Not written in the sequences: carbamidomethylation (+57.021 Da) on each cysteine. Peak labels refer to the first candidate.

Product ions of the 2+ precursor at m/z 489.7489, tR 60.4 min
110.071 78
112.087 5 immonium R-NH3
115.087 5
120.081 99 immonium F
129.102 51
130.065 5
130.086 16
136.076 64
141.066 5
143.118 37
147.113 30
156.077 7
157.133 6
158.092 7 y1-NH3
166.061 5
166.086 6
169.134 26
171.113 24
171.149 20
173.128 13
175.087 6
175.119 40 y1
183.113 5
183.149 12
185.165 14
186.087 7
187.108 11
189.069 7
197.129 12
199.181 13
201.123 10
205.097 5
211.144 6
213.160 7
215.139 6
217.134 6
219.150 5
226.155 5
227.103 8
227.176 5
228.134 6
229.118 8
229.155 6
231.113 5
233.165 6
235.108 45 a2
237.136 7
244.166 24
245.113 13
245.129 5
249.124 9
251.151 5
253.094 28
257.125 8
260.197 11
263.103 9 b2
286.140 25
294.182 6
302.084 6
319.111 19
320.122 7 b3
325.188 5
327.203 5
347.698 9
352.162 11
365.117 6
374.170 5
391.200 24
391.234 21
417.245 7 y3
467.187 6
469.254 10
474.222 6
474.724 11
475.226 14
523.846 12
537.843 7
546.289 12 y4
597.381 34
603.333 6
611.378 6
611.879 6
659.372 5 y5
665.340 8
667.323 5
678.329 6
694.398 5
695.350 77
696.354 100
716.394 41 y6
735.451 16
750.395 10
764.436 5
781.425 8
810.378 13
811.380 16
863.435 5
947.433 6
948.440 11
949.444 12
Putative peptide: DFGLELER [more likely than not, 75%]
Precursor neutral mass: 977.483 Da

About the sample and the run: The proteins were cleaved with trypsin. Fragmentation: HCD; instrument: Orbitrap Exploris 480.